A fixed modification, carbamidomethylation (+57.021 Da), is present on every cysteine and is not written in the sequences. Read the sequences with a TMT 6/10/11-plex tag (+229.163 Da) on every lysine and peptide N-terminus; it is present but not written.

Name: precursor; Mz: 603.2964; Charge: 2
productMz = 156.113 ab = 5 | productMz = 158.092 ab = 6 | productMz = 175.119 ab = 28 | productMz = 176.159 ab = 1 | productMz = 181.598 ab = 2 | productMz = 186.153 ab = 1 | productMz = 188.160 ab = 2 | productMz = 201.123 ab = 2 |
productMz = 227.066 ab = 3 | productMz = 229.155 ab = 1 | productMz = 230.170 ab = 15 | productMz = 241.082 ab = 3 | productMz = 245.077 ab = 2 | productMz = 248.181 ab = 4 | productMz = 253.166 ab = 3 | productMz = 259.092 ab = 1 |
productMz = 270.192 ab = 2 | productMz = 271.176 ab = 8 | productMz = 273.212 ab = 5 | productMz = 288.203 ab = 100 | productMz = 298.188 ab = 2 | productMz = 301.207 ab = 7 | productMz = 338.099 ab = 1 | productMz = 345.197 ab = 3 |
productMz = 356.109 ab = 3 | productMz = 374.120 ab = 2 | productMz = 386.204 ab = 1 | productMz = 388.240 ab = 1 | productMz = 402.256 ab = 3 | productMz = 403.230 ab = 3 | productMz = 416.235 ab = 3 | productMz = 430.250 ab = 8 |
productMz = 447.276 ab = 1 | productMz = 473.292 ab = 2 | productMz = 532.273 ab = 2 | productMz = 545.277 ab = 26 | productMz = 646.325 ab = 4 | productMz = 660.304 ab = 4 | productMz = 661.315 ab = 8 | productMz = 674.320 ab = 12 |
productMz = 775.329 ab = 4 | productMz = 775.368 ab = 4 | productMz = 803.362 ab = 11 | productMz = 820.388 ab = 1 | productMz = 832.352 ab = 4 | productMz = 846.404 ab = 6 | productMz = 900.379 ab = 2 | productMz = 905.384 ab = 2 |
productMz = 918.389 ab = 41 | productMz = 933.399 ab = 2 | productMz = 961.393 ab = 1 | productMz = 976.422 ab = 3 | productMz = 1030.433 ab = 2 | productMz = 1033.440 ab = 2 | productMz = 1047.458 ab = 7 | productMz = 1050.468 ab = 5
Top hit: AEDEEDIR
Confidence: 99%
Mods: only the fixed ones; Order taken from the database: none
Marked peaks:
mz,ion
158.092,y1-17
175.119,y1
227.066,internal ED-18
230.170,intact tag
241.082,internal EE-18
245.077,internal ED
259.092,internal EE
270.192,y2-18
271.176,y2-17
273.212,a1
288.203,y2
301.207,b1
356.109,internal EDE-18
374.120,internal EDE
386.204,y3-17
402.256,a2
403.230,y3
430.250,b2
532.273,y4
545.277,b3
646.325,a4
661.315,y5
674.320,b4
775.368,a5
803.362,b5
900.379,b6-18
905.384,y7
918.389,b6

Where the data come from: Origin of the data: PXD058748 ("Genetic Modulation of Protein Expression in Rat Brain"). The sample comes from Rattus norvegicus. Recorded for this sample: material: whole brain. Proteins were proteolysed with trypsin. The fragmentation method was HCD, and the measurements were made on Orbitrap Fusion.